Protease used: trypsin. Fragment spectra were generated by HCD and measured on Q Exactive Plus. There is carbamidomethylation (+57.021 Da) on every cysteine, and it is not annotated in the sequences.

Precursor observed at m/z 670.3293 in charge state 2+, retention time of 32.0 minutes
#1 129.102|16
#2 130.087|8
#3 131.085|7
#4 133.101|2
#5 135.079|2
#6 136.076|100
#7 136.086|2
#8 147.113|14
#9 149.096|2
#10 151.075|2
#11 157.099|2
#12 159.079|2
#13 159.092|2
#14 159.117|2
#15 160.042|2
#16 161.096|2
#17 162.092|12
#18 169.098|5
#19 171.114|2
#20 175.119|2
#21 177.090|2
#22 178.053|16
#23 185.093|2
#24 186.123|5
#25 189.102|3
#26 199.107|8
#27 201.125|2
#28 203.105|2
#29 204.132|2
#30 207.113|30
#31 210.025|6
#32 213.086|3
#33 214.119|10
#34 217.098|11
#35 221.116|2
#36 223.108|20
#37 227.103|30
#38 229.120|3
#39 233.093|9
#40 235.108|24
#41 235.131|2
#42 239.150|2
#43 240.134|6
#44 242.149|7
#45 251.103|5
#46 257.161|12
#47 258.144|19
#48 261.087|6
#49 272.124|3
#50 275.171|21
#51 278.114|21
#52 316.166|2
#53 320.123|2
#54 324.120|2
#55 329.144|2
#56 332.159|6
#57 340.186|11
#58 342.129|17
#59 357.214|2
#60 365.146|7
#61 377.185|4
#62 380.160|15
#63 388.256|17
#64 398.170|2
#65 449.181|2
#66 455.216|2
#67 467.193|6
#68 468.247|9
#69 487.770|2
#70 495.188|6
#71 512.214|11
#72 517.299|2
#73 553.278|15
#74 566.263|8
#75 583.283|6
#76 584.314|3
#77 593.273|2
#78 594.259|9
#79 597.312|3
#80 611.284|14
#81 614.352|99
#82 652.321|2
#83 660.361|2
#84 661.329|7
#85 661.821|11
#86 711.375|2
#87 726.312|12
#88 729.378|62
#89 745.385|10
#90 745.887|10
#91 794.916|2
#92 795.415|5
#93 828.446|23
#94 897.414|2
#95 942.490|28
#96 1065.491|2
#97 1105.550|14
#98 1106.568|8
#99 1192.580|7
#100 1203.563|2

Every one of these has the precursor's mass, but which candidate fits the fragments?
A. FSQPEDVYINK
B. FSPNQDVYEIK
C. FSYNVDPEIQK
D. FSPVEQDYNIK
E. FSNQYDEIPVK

The answer is C. Matches (b and y ions) = 5 for A, 6 for B, 17 for C, 8 for D and 5 for E.

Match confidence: very high
Fragment assignments: Imm-Y (136.076), y5 (614.352), y6 (729.378), int PE (227.103), a2 (207.113), y8 (942.490), b2 (235.108), y7 (828.446), y2 (275.171), int YN (278.114), int SY-28 (223.108), y2-17 (258.144), y3 (388.256), int DPE (342.129), y1-18 (129.102), b3-18 (380.160), y9^2+ (553.278), y9 (1105.550), b5 (611.284), y1 (147.113), b6 (726.312), y2-18 (257.161), b2-18 (217.098), int PEI (340.186), precursor-17^2+ (661.821), b4 (512.214), int NV (214.119), b5-17 (594.259), int SY-18 (233.093), int PEIQ (468.247), y1-17 (130.087), int PE-28 (199.107), int SYN (365.146), y10 (1192.580), precursor-18^2+ (661.329), int IQ (242.149), b4-17 (495.188), int NV-28 (186.123), int SY (251.103), int YNV (377.185), int DP (213.086), int NVD (329.144), int DPE-18 (324.120), int DPEI (455.216), b9 (1065.491), int DP-28 (185.093), y4 (517.299), b3 (398.170), b5-18 (593.273)